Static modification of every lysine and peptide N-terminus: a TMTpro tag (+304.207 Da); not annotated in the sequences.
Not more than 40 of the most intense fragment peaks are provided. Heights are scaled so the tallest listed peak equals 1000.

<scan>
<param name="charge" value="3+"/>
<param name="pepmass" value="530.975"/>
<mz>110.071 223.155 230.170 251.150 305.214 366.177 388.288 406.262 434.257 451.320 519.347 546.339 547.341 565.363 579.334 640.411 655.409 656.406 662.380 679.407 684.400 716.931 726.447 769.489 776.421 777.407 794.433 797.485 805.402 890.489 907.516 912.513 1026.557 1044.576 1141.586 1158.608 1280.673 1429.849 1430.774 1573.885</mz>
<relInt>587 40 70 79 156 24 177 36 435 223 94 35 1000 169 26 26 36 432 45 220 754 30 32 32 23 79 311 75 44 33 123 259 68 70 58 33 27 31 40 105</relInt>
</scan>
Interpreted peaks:
imm. H 110.071
int. LH-CO 223.155
int. LH 251.150
cleaved tag 305.214
int. HLD 366.177
a1+ 406.262
b1+ 434.257
y1+ 451.320
a2+ 519.347
b2+ 547.341
y2+ 565.363
y7++ 579.334
a3+ 656.406
y3-NH3+ 662.380
y3+ 679.407
b3+ 684.400
a4+ 769.489
y4-H2O+ 776.421
y4-NH3+ 777.407
y4+ 794.433
b4+ 797.485
y5-NH3+ 890.489
y5+ 907.516
b5+ 912.513
b6+ 1026.557
y6+ 1044.576
Peptide: ELHLDNNK - 99%
Chemical formula: C57[13C]14H117N15[15N]4O21
Matched intensity: 88%
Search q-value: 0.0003
Observed mass: 1589.903 Da

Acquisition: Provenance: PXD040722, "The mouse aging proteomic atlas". Sample source (organism): Mus musculus. Conditions of this sample: strain: C57BL/6J; genotype: wild type; mixed in run: ages 6, 15, 24 and 30 months. Enzyme used for proteolysis: trypsin. Acquisition was done on Orbitrap Fusion Lumos.